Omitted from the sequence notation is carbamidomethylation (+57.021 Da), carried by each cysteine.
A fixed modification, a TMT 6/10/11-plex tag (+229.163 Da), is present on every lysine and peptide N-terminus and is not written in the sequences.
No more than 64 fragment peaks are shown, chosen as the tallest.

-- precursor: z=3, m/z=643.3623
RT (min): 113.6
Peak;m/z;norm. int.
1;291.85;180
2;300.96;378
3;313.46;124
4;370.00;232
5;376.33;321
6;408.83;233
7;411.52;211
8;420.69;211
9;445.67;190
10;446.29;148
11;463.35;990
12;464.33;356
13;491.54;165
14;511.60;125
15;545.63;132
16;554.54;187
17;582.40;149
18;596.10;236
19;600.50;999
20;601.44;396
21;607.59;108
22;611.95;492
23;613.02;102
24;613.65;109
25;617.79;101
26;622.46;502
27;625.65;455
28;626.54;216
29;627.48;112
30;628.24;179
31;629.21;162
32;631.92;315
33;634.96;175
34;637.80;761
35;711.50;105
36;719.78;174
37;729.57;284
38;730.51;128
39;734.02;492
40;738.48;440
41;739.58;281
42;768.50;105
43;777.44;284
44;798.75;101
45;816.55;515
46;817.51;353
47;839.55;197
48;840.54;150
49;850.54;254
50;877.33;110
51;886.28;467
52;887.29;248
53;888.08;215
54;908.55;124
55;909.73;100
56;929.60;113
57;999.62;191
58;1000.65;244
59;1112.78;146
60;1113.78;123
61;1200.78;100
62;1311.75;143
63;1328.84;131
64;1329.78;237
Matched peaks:
376.33 → y1 +K
463.35 → y2 +S
600.50 → y3 +H
300.96 → y3²⁺
729.57 → y4 +E
816.55 → y5 +S
408.83 → y5²⁺
929.60 → y6 +I
545.63 → y7²⁺ +C
596.10 → y8²⁺ +T
554.54 → b3 +PLN
625.65 → b4 +A
738.48 → b5 +I
839.55 → b6 +T
420.69 → b6²⁺
999.62 → b7 +C
1112.78 → b8 +I
1328.84 → b10 +SE
446.29 → y2-NH3
582.40 → y3-H2O
711.50 → y4-H2O
411.52 → b6-H2O²⁺
637.80 → parent-H2O³⁺
464.33 → y2 isotope
601.44 → y3 isotope
626.54 → b4 isotope
730.51 → y4 isotope
1113.78 → b8 isotope
ID: PLNAITCISEHSK
Probability: 99%
Could also be: nothing close
Modifications: only the fixed ones; Error: +2.5 ppm; From protein: Terminal uridylyltransferase 7 (TUT7, Q5VYS8); Position in protein: 643-655; Order not shown by the fragments: P1-N3

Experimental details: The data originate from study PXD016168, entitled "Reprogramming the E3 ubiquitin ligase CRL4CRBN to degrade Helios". The sample is from Homo sapiens. Conditions of this sample: run type: fraction series; strain: Jurkat; material: cells; health: T-cell acute lymphoblastic leukemia cell line; time: 4 hours; tmt channels: vehicle (DMSO) x3, ALV1 1 µM, ALV2 1 µM; fraction: 20. enzyme=trypsin. Acquired on Orbitrap Fusion Lumos with CID. Low-resolution MS/MS; allow 0.5 m/z on fragment masses.